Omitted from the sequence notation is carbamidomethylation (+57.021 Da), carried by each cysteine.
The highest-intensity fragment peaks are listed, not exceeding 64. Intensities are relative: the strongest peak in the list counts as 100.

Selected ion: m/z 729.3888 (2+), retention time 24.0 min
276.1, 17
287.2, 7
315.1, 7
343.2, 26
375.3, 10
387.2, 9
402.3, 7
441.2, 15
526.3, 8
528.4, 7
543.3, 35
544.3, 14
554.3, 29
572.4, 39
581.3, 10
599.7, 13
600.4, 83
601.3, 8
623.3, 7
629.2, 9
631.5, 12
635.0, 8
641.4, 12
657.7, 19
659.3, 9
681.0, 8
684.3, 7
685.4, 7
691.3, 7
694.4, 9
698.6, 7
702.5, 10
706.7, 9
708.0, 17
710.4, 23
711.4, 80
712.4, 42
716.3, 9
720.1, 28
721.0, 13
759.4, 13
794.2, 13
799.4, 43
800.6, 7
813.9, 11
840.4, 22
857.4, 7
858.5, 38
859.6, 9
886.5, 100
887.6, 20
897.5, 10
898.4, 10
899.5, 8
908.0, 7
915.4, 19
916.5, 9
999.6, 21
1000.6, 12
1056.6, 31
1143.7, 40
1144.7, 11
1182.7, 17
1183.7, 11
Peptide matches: {"SGGISGLSAQGPAVTR": "almost certain"}
PTMs: none; Chemical formula: C60H104N20O22; Monoisotopic mass: 1456.7634 Da; Backbone bonds with an ion: 10 of 15; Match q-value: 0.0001; Protein match: AB hydrolase-1 domain-containing protein (Tb04.5E12.1160, Q57ZY8); Protein positions: 285-300; Organism: Trypanosoma brucei; Neutral mass: 1456.763 Da
Fragment annotation:
276.1, 17 (y_2)
287.2, 7 (a_4)
315.1, 7 (b_4)
343.2, 26 (n/a)
375.3, 10 (y_3)
387.2, 9 (n/a)
402.3, 7 (b_5)
441.2, 15 (b_6-H2O)
526.3, 8 (y_5-NH3)
528.4, 7 (n/a)
543.3, 35 (y_5)
544.3, 14 (y_5 M+1)
554.3, 29 (b_7-H2O)
572.4, 39 (b_7 or y_12++)
581.3, 10 (n/a)
599.7, 13 (n/a)
600.4, 83 (y_6)
601.3, 8 (y_6 M+1)
623.3, 7 (n/a)
629.2, 9 (n/a)
631.5, 12 (n/a)
635.0, 8 (n/a)
641.4, 12 (b_8-H2O)
657.7, 19 (y_14++)
659.3, 9 (b_8)
681.0, 8 (n/a)
684.3, 7 (n/a)
685.4, 7 (n/a)
691.3, 7 (n/a)
694.4, 9 (n/a)
698.6, 7 (n/a)
702.5, 10 (n/a)
706.7, 9 (n/a)
708.0, 17 (n/a)
710.4, 23 (y_7-H2O)
711.4, 80 (y_7-NH3)
712.4, 42 (y_7-NH3 M+1)
716.3, 9 (n/a)
720.1, 28 (n/a)
721.0, 13 (n/a)
759.4, 13 (n/a)
794.2, 13 (n/a)
799.4, 43 (y_8)
800.6, 7 (y_8 M+1)
813.9, 11 (n/a)
840.4, 22 (b_10-H2O)
857.4, 7 (n/a)
858.5, 38 (b_10)
859.6, 9 (b_10 M+1)
886.5, 100 (y_9)
887.6, 20 (y_9 M+1)
897.5, 10 (b_11-H2O)
898.4, 10 (n/a)
899.5, 8 (n/a)
908.0, 7 (n/a)
915.4, 19 (b_11)
916.5, 9 (b_11 M+1)
999.6, 21 (y_10)
1000.6, 12 (y_10 M+1)
1056.6, 31 (y_11)
1143.7, 40 (y_12)
1144.7, 11 (y_12 M+1)
1182.7, 17 (b_14)
1183.7, 11 (b_14 M+1)

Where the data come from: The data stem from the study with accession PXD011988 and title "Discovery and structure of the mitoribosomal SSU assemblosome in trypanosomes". Species: Trypanosoma brucei brucei TREU927. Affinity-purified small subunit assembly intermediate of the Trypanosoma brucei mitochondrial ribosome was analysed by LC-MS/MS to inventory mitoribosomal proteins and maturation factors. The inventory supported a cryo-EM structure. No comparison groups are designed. The sample: strain: TREU927; material: affinity-purified mitoribosomal small subunit assembly intermediate. The peptides result from digestion with trypsin. MS used: LTQ Orbitrap Elite. Low-resolution MS/MS; allow 0.5 m/z on fragment masses.